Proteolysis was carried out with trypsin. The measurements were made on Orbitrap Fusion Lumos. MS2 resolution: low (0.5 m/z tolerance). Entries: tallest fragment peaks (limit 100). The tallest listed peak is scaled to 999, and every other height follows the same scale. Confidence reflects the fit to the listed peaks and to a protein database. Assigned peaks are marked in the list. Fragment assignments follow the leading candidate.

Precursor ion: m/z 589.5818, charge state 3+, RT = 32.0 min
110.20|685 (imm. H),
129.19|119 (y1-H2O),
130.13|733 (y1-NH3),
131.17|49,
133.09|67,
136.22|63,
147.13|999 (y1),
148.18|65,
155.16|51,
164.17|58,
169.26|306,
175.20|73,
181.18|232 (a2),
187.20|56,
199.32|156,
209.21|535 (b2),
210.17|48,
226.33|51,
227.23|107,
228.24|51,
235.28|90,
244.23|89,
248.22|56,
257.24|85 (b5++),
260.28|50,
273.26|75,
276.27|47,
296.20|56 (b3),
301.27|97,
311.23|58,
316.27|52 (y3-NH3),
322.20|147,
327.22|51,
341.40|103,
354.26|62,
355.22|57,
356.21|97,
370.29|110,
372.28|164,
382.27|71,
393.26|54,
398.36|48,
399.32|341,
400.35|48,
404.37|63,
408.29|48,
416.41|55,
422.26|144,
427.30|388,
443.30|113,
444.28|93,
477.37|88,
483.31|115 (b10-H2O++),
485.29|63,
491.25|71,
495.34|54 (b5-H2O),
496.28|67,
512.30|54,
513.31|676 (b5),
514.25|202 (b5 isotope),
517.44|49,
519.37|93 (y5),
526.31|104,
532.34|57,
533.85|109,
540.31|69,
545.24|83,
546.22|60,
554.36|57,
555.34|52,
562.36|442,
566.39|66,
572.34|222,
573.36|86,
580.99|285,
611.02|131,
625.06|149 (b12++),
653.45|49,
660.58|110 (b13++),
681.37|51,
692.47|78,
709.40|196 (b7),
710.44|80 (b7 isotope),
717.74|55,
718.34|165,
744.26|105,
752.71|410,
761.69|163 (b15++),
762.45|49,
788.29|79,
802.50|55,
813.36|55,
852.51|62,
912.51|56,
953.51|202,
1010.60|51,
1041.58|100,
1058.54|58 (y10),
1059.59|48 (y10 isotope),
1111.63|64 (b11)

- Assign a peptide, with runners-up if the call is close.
  HASGC(cam)PVC(cam)GGQHADSVQ [99%]

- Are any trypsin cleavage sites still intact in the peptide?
  None present.